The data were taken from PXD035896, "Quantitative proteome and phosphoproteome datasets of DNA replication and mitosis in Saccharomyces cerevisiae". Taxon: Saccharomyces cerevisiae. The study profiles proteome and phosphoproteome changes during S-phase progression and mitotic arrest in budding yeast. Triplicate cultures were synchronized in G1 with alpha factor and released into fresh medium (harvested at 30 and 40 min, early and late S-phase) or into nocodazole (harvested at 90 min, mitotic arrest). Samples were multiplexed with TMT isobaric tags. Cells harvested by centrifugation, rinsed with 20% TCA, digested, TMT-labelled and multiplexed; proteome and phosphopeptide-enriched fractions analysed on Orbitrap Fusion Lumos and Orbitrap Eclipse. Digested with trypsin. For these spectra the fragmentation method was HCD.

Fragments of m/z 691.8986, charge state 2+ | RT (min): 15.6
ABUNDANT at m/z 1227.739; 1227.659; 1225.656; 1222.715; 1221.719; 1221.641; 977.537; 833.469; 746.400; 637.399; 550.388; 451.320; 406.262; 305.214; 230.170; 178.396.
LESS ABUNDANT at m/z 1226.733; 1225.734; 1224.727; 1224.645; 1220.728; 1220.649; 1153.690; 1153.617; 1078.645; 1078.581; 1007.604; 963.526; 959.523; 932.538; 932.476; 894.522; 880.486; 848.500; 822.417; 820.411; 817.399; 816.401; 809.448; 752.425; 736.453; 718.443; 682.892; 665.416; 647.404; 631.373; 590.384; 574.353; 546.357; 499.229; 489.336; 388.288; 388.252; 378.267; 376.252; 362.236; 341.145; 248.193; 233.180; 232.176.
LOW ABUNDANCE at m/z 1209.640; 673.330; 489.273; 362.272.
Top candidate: [+304.2071]-TPAGDWK[+304.2071] (secure, 99%)
Monoisotopic mass: 1381.7851 Da | Precursor error: -1.8 ppm | Backbone bonds with an ion: 6 of 6 | Measured neutral mass: 1381.783 Da | Residues the ladder does not order: none
Matched peaks: y6 at 977.537, b1 at 406.262, y2 at 637.399, y1 at 451.320, b5 at 746.400, cleaved tag at 305.214, y4 at 809.448, a1 at 378.267, y3 at 752.425, b3 at 574.353, int PAGD at 341.145, b6 at 932.476, y5 at 880.486, a3 at 546.357, b4 at 631.373, p-H2O^2 at 682.892, y6-H2O at 959.523, y6^2 at 489.273